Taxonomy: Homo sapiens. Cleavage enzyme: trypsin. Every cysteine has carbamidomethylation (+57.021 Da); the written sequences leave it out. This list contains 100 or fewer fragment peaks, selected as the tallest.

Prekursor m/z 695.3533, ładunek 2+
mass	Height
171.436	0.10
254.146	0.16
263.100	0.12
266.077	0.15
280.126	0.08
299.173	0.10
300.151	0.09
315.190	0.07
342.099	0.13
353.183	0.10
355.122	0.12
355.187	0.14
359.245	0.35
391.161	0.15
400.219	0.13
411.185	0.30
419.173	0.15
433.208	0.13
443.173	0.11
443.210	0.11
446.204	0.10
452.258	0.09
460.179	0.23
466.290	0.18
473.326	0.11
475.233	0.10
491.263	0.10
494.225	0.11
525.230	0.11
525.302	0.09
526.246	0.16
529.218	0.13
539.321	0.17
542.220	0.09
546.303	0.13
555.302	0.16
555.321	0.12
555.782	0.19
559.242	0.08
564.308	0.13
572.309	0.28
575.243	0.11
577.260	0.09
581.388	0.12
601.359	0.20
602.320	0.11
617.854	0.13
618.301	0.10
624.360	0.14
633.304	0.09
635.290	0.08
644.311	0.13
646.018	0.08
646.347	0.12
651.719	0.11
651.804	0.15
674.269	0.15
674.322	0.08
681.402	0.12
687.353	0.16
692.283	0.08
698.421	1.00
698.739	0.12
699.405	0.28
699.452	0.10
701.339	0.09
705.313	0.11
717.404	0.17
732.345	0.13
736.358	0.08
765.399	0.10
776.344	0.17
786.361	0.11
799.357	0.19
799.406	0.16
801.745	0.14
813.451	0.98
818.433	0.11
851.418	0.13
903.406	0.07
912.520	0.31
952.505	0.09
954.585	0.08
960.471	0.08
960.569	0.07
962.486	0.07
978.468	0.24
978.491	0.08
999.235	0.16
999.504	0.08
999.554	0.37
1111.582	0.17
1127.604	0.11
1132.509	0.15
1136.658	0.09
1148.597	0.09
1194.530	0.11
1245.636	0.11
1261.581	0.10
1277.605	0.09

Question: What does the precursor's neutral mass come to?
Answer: 1388.692 Da, the result of (m/z minus 1.00728) times 2.

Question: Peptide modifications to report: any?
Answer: Nope.

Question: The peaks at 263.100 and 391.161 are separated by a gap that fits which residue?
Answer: Here the gap is 128.061, a match for glutamine (Q) with its residue mass of 128.059.

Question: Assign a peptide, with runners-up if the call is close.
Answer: FDQSVDPEIIAR - 99%

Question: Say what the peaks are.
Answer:
263.100 → b2
359.245 → y3
391.161 → b3
460.179 → b4-H2O
491.263 → y9-H2O++
555.302 → y10-H2O++
555.782 → y10-NH3++
559.242 → b5-H2O
564.308 → y10++
577.260 → b5
601.359 → y5
674.269 → b6-H2O
681.402 → y6-NH3
692.283 → b6
698.421 → y6
813.451 → y7
912.520 → y8
999.554 → y9
1127.604 → y10

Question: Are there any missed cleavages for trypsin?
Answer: No, none.

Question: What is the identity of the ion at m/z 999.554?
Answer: m/z 999.554 is assigned as y9, that is, the last 9 residues (SVDPEIIAR), charge 1+.